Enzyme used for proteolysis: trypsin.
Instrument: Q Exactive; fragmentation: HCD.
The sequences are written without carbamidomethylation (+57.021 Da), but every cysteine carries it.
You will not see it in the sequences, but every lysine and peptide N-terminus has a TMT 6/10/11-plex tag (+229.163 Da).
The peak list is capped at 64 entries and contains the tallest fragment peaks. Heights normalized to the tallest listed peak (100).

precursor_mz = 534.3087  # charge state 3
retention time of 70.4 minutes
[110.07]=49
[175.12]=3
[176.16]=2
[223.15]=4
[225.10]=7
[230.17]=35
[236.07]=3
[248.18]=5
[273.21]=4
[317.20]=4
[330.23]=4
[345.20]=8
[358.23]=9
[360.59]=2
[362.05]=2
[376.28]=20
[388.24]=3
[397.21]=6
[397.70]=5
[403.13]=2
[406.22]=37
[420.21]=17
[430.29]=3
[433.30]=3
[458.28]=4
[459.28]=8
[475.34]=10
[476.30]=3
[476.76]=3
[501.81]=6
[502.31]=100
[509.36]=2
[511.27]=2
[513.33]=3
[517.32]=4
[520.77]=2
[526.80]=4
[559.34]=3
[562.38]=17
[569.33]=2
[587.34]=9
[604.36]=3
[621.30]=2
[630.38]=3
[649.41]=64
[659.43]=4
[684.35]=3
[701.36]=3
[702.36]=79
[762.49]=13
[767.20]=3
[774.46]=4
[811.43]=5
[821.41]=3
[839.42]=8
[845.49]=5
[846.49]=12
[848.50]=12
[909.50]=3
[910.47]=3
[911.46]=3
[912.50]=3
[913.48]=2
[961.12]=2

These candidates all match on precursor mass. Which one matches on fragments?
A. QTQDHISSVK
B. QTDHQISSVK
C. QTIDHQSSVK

QTQDHISSVK, option A. b and y ions matched in the spectrum: 12 for A, 10 for B and 7 for C.

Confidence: 99%
Labelled peaks:
m/z 702.36: b4
m/z 649.41: y4
m/z 110.07: Imm-H
m/z 230.17: whole tag
m/z 376.28: y1
m/z 562.38: y3
m/z 420.21: b5^2+
m/z 762.49: y5
m/z 475.34: y2
m/z 358.23: b1
m/z 587.34: b3
m/z 839.42: b5
m/z 459.28: b2
m/z 811.43: a5
m/z 330.23: a1
m/z 559.34: a3
m/z 684.35: b4-18
m/z 476.76: b6^2+
m/z 821.41: b5-18
m/z 511.27: b7-18^2+
m/z 569.33: b3-18